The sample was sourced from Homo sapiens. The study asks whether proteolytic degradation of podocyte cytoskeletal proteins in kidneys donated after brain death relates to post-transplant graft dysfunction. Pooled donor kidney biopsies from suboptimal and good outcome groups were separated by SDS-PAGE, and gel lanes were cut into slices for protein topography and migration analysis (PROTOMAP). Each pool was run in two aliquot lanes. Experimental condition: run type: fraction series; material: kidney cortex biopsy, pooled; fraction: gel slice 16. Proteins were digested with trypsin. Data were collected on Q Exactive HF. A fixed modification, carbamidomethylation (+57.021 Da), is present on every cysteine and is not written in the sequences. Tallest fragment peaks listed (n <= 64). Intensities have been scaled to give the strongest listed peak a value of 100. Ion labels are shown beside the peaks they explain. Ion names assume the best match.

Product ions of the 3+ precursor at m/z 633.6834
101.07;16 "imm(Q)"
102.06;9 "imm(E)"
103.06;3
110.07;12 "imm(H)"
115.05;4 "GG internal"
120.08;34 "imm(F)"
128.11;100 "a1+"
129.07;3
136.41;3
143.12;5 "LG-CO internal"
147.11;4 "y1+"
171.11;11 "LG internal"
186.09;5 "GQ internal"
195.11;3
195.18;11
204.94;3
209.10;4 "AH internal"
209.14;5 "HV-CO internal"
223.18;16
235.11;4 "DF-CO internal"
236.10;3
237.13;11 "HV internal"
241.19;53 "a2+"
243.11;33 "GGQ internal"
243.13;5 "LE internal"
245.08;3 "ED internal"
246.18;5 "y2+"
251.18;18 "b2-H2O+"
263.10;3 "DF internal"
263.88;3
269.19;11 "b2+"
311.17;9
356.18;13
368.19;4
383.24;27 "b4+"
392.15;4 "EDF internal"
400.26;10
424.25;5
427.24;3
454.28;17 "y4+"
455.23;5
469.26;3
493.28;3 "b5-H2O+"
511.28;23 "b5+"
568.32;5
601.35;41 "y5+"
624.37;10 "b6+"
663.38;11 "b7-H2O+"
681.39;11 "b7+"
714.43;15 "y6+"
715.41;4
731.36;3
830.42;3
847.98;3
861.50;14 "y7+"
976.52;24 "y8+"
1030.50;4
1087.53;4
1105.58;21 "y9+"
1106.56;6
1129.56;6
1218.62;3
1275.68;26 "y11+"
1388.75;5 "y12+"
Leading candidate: [Acetyl]-LLGGQLGLEDFIFAHVK (tentative) or [Acetyl]-LLGGQIGLEDFIFAHVK (doubtful)